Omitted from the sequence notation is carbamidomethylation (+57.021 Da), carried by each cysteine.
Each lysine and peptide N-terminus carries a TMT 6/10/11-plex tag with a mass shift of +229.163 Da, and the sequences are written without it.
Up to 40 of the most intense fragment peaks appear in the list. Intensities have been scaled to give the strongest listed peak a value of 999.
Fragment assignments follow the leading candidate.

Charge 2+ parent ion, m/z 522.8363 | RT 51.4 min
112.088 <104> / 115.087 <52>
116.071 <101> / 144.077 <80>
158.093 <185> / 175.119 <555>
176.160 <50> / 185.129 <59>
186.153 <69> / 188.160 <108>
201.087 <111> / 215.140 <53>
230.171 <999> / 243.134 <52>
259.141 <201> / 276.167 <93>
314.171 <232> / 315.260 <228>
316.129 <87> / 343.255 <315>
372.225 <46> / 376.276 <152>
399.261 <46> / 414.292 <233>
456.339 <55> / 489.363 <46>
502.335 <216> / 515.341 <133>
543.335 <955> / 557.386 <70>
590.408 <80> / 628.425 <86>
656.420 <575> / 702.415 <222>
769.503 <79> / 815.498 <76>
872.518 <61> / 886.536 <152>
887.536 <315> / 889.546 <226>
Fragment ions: 175.119 (y1); 276.167 (y2); 502.335 (y4); 702.415 (y6); 343.255 (b1); 414.292 (b2); 543.335 (b3); 656.420 (b4); 769.503 (b5); 158.093 (y1-NH3); 259.141 (y2-NH3); 372.225 (y3-NH3); 315.260 (a1); 515.341 (a3); 628.425 (a4); 201.087 (int(AQ[Deamidated])); 215.140 (int(IT)); 243.134 (int(Q[Deamidated]L)); 314.171 (int(AQ[Deamidated]L)); 112.088 (R-NH3 immonium); 230.171 (intact tag)
Peptide matches: {"LAQ[Deamidated]LITR": "50%", "LAQ[Deamidated]IITR": "50%"}

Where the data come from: Organism: Mus musculus. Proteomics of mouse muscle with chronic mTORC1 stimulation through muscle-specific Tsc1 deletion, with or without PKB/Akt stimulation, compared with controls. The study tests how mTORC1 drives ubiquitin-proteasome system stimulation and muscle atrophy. Conditions of this sample: material: skeletal muscle. Digested with trypsin. The peptides were measured on Q Exactive HF.